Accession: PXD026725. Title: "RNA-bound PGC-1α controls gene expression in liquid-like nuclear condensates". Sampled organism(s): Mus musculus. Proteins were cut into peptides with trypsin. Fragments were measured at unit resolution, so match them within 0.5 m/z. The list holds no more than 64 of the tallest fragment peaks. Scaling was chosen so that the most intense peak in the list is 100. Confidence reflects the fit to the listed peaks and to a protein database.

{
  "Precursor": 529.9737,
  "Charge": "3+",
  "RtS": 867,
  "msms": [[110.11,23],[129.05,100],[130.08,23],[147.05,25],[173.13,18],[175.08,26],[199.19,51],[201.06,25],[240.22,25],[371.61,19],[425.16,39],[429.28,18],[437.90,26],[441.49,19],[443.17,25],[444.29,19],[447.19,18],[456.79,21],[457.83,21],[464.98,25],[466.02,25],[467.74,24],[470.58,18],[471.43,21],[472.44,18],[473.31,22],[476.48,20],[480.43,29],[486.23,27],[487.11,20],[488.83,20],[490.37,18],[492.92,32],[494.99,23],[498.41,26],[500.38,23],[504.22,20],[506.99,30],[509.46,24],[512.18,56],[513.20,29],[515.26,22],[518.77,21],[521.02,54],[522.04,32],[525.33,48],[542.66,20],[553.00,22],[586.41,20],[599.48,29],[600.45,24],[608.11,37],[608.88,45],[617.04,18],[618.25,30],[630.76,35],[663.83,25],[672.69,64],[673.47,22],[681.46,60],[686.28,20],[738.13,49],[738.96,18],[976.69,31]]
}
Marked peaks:
y1-H2O	129.05
y8	976.69
y5	618.25
y1	147.05
y9++	553.00
y8++	488.83
Proposed peptide: TRLIQTEQETLKK
Reliability: 99%
Mods: none | Molecular formula: C68H122N20O23 | Calculated monoisotopic mass: 1586.8992 Da | Error: +0.1 ppm | Bonds covered: 4 of 12 | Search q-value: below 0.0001 | Organism: Mus musculus | Neutral mass: 1586.899 Da